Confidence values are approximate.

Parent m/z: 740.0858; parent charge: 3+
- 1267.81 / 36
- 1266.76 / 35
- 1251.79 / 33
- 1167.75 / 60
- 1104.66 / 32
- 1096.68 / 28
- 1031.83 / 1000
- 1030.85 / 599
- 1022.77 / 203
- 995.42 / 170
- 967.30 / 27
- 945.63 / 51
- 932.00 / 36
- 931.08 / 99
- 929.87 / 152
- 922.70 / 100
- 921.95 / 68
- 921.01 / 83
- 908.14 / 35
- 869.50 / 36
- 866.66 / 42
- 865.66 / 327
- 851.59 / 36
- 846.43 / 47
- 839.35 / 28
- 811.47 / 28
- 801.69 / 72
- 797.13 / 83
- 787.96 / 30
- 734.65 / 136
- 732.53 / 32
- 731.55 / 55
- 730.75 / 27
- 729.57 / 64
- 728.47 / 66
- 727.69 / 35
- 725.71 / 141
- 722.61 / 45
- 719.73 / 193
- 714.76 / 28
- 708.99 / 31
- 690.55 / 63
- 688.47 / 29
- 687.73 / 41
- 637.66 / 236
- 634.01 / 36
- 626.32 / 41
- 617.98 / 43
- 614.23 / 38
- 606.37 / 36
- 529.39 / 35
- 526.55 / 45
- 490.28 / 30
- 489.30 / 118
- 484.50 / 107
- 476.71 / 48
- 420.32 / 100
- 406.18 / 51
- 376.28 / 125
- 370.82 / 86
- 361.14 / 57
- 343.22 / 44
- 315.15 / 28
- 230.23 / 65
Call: [+229.1629]-MQHNVLVAEVTQQLK[+229.1629] plus a sodium ion in place of a proton (+21.982 Da), site not determined
Match confidence: strong
Taxon: Homo sapiens
Peak identities: 376.28 y1 | 846.43 y5 | 945.63 y6 | 1096.68 y7 | 1167.75 y8 | 1266.76 y9 | 634.01 y9^2 | 690.55 y10^2 | 797.13 y12^2 | 929.87 y14^2 | 361.14 b1 | 626.32 b3 | 370.82 b4^2 | 839.35 b5 | 420.32 b5^2 | 526.55 b7^2 | 637.66 b9^2 | 801.69 b12^2 | 1104.66 b8-H2O | 489.30 y2 or b2 | 865.66 y13^2 or b13^2 | 921.01 y14-NH3^2 or y14-H2O^2

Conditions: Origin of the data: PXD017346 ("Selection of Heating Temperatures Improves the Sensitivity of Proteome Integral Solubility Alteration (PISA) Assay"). The sample was obtained from Homo sapiens. Recorded for this sample: material: cell line lysate. Proteins were proteolysed with trypsin. Mass spectrometer Orbitrap Fusion, fragmentation CID. Expect fragment mass errors of up to 0.5 m/z.